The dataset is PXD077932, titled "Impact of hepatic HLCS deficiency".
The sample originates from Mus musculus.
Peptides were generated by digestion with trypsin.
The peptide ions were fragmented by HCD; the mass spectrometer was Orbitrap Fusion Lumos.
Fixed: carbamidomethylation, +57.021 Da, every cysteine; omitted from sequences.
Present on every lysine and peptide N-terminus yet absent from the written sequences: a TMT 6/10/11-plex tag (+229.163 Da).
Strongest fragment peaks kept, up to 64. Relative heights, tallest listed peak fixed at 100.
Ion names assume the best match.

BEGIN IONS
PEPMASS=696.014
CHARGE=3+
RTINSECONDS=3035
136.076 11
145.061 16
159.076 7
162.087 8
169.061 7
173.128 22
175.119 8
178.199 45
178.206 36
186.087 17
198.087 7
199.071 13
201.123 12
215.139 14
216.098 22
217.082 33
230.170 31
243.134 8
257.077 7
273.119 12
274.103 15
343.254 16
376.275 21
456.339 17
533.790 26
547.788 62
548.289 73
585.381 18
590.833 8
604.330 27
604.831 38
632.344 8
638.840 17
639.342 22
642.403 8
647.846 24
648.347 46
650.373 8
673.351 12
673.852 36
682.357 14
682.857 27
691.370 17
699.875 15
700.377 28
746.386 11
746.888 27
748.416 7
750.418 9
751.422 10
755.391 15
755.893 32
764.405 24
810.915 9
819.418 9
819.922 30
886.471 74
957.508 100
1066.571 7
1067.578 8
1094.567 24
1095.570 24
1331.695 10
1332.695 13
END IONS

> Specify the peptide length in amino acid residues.
18 residues.

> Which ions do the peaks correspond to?
* 343.254 = b_1
* 456.339 = b_2
* 585.381 = b_3
* 642.403 = b_4
* 886.471 = b_6
* 957.508 = b_7
* 1094.567 = b_8
* 547.788 = b_8++
* 604.330 = b_9++
* 647.846 = b_10++
* 755.391 = b_12++
* 819.418 = b_13++
* 216.098 = y_2-H2O
* 217.082 = y_2-NH3
* 273.119 = y_3-H2O
* 274.103 = y_3-NH3
* 638.840 = b_10-H2O++
* 682.357 = b_11-H2O++
* 746.386 = b_12-H2O++
* 810.915 = b_13-NH3++
* 1066.571 = a_8
* 145.061 = internal SG
* 159.076 = internal AS
* 173.128 = internal LS-CO
* 186.087 = internal GQ
* 201.123 = internal LS
* 215.139 = internal LE-CO
* 243.134 = internal LE
* 230.170 = cleaved tag
* 548.289 = b_8++ M+1
* 604.831 = b_9++ M+1
* 639.342 = b_10-H2O++ M+1
* 1067.578 = a_8 M+1
* 1095.570 = b_8 M+1

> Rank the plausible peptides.
LLEGEDAHLSSQQASGQS (confidence 99%)

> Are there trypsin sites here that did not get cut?
Missed sites: 0.

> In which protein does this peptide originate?
Keratin, type I cytoskeletal 16 (KRT16, P08779, Homo sapiens), residues 420 to 437.

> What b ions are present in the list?
b1, b2, b3, b4, b6, b7, b8, b9, b10, b12 and b13.

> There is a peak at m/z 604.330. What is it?
The ion observed at m/z 604.330 is b_9++. It represents the first 9 residues (LLEGEDAHL), charge 2+.